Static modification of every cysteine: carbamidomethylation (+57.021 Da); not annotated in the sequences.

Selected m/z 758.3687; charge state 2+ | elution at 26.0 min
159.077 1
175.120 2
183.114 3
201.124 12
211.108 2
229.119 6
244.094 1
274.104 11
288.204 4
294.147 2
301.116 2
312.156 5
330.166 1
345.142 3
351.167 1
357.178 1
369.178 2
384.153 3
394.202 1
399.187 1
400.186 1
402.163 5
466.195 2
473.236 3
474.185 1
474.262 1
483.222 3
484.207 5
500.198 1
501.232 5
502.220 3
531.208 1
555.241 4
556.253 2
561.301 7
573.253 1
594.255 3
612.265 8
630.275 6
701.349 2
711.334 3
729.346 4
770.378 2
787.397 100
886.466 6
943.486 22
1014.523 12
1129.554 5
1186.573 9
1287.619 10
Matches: {"EVTGDAGVPESGEIR": "almost certain, 99%"}
Matched intensity: 86%; Taxon: Homo sapiens
Assigned peaks: 159.077 (TG internal) | 175.120 (y(1)+) | 201.124 (a(2)+) | 211.108 (b(2)-H2O+) | 229.119 (b(2)+) | 244.094 (GDA internal) | 274.104 (TGD internal) | 288.204 (y(2)+) | 301.116 (GDAG internal) | 312.156 (b(3)-H2O+) | 330.166 (b(3)+) | 345.142 (TGDA internal) | 369.178 (b(4)-H2O+) | 394.202 (y(7)++) | 484.207 (b(5)-H2O+) | 500.198 (PESGE internal) | 502.220 (b(5)+) | 555.241 (b(6)-H2O+) | 561.301 (y(5)+) | 573.253 (b(6)+) | 612.265 (b(7)-H2O+) | 630.275 (b(7)+) | 701.349 (a(8)+) | 711.334 (b(8)-H2O+) | 729.346 (b(8)+) | 787.397 (y(7)+) | 886.466 (y(8)+) | 943.486 (y(9)+) | 1014.523 (y(10)+) | 1129.554 (y(11)+) | 1186.573 (y(12)+) | 1287.619 (y(13)+)

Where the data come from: Organism of origin: Homo sapiens. The digest was prepared with trypsin. Fragmentation type: HCD.